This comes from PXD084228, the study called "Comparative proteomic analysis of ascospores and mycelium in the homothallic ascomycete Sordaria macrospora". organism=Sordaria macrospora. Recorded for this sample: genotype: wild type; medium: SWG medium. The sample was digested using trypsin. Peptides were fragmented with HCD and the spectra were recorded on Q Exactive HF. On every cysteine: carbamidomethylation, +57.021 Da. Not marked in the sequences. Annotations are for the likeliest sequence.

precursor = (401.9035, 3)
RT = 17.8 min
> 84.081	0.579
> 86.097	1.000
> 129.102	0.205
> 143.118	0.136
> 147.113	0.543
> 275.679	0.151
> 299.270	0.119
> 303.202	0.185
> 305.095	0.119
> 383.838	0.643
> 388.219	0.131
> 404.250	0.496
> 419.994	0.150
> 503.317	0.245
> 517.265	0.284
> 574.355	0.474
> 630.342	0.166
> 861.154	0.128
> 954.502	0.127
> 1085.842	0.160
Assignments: {"y1": 147.113, "y3": 303.202, "y4": 404.250, "y5": 503.317, "y6": 574.355, "b4": 388.219, "b5": 517.265, "b6": 630.342, "y1-H2O": 129.102, "imm. K-NH3": 84.081, "imm. L/I": 86.097}
Top hit: KSTAELAVTGVK (0.99)
Formula: C52H94N14O18; Precursor error: +1.3 ppm; Intensity explained: 71%; Cleavages seen: 7 of 11; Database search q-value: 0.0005; Protein: Coatomer subunit alpha (SMACR_03535, A0A8S8ZZB5); Location: 493-504; Taxon: Sordaria macrospora; Neutral mass: 1202.689 Da; Residues whose order the peaks leave open: K1-A4, G10-V11